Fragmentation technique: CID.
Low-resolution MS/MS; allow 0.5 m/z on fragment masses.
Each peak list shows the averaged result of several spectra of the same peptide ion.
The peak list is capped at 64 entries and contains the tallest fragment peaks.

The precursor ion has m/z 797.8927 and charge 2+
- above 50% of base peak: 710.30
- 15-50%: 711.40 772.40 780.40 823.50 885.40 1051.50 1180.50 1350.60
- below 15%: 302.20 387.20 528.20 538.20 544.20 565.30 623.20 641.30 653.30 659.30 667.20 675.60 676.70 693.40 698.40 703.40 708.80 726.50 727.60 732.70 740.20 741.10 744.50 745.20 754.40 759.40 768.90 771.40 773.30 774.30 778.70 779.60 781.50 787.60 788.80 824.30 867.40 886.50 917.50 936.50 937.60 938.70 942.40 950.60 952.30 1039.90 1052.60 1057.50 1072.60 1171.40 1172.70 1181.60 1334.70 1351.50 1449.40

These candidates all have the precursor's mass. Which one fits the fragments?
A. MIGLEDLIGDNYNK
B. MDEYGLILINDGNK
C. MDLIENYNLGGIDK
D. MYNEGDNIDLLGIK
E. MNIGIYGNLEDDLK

A, peptide MIGLEDLIGDNYNK. How many b and y ions match? 19 for A, 6 for B, 1 for C, 9 for D and 2 for E.

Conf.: 99%
Peak annotations: y4 = 538.20, y5 = 653.30, y6 = 710.30, y7 = 823.50, y8 = 936.50, y9 = 1051.50, y10 = 1180.50, y12 = 1350.60, y13^2 = 732.70, b3 = 302.20, b5 = 544.20, b6 = 659.30, b7 = 772.40, b8 = 885.40, b9 = 942.40, b10 = 1057.50, b12 = 1334.70, b6-H2O = 641.30, b7-H2O = 754.40, b8-H2O = 867.40, a4 = 387.20, y6 isotope = 711.40, b7 isotope = 773.30, b8 isotope = 886.50, y8 isotope = 937.60, y9 isotope = 1052.60, y10 isotope = 1181.60, y12 isotope = 1351.50